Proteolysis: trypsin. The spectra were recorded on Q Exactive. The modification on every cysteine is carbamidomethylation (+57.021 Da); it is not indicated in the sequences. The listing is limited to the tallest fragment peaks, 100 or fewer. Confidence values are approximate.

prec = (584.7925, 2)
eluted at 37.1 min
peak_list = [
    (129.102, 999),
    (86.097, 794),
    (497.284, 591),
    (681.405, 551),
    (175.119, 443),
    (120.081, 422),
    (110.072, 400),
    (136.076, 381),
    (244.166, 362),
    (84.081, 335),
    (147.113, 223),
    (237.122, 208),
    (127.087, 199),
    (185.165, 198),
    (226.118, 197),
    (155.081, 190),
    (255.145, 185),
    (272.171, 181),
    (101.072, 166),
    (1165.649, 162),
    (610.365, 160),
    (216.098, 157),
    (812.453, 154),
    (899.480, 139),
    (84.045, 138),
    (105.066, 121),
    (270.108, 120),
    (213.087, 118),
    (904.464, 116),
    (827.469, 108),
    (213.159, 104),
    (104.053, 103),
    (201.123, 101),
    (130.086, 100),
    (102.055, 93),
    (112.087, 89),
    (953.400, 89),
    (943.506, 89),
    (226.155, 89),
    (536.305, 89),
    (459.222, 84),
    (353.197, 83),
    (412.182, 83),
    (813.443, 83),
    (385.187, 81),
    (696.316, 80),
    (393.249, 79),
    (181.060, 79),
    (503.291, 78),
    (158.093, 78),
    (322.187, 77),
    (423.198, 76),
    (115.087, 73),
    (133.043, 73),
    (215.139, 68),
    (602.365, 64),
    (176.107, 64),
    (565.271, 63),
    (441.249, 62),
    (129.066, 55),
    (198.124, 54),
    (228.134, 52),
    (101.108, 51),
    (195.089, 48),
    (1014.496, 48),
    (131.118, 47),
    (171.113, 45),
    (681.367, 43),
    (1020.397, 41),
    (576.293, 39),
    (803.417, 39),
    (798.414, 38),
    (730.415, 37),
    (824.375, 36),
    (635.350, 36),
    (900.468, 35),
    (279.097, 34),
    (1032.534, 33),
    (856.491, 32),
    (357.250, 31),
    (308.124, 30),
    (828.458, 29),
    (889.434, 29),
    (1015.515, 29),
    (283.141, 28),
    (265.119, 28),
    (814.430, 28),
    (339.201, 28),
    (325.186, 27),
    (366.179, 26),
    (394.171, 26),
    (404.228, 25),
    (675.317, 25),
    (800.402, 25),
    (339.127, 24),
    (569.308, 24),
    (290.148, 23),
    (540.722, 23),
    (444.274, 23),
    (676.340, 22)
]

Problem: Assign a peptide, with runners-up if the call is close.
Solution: GPDSMALPQPR
ID confidence: very high, 99%
Also possible: none in contention

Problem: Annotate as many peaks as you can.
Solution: immonium Q-NH3 = 84.045, immonium L/I = 86.097, immonium Q = 101.072, immonium M = 104.053, immonium R-NH3 = 112.087, a2+ = 127.087, b2+ = 155.081, y1-NH3+ = 158.093, y1+ = 175.119, y2-NH3+ = 255.145, b3+ = 270.108, y2+ = 272.171, b4-H2O+ = 339.127, int(LPQ) = 339.201, y4+ = 497.284, y5+ = 610.365, y6+ = 681.405, y7+ = 812.453, y8+ = 899.480, y9+ = 1014.496

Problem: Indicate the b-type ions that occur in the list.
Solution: b2 and b3.

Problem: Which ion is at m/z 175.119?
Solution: The signal at m/z 175.119 corresponds to y1+, namely the last residue (R), charge 1+.

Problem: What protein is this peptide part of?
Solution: Major vault protein (JEQ12_012498, A0A835ZMR8), residues 613 to 623.

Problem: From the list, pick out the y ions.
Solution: y1, y2, y4, y5, y6, y7, y8 and y9.